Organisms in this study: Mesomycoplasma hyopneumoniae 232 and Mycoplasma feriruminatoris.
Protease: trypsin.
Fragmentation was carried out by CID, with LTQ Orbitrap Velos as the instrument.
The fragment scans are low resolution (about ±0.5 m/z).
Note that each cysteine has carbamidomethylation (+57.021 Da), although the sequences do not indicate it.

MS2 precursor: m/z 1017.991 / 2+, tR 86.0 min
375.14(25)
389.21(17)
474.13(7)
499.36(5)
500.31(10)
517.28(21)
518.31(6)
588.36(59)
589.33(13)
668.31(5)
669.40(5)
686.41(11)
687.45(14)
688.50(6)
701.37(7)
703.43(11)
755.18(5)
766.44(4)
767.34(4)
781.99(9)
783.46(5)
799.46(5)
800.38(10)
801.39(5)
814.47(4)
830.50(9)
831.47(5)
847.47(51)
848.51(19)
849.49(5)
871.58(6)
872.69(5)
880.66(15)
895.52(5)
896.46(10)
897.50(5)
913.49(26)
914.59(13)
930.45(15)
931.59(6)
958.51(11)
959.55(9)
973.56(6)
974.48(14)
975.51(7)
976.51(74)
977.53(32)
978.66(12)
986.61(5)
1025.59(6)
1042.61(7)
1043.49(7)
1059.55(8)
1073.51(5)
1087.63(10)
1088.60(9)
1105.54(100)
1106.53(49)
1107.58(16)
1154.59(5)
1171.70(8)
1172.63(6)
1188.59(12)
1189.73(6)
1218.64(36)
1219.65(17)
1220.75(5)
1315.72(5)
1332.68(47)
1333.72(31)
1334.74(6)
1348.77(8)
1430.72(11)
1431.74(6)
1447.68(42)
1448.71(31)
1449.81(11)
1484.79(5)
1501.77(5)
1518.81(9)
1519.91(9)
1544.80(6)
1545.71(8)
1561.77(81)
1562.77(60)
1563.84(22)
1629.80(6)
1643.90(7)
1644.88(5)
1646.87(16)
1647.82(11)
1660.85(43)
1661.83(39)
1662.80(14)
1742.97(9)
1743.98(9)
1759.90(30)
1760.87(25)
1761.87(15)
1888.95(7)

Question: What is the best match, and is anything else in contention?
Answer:
#1 FQVVNDNLEECVAQIEK | 99%

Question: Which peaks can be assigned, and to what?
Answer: 389.21: y3; 517.28: y4; 687.45: y6; 847.47: y7; 976.51: y8; 1105.54: y9; 1218.64: y10; 1332.68: y11; 1447.68: y12; 1561.77: y13; 1660.85: y14; 1759.90: y15; 880.66: y15^2+; 375.14: b3; 703.43: b6; 930.45: b8; 1059.55: b9; 1188.59: b10; 1518.81: b13; 1646.87: b14; 1888.95: b16; 499.36: y4-18; 500.31: y4-17; 830.50: y7-17; 958.51: y8-18; 1087.63: y9-18; 1315.72: y11-17; 1544.80: y13-17; 686.41: b6-17; 799.46: b7-18; 800.38: b7-17; 913.49: b8-17; 1042.61: b9-17; 1171.70: b10-17; 1501.77: b13-17; 1629.80: b14-17; 588.36: y5 or b5; 1430.72: y12-17 or b12-17; 518.31: y4 M+1; 688.50: y6 M+1; 801.39: b7-17 M+1; 831.47: y7-17 M+1; 848.51: y7 M+1; 914.59: b8-17 M+1; 931.59: b8 M+1; 977.53: y8 M+1; 1088.60: y9-18 M+1; 1106.53: y9 M+1; 1172.63: b10-17 M+1; 1189.73: b10 M+1; 1219.65: y10 M+1; 1333.72: y11 M+1; 1448.71: y12 M+1; 1519.91: b13 M+1; 1562.77: y13 M+1; 1647.82: b14 M+1; 1661.83: y14 M+1; 1760.87: y15 M+1

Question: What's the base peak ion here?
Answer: The peak at m/z 1105.54 is y9: the last 9 residues (EECVAQIEK), charge 1+.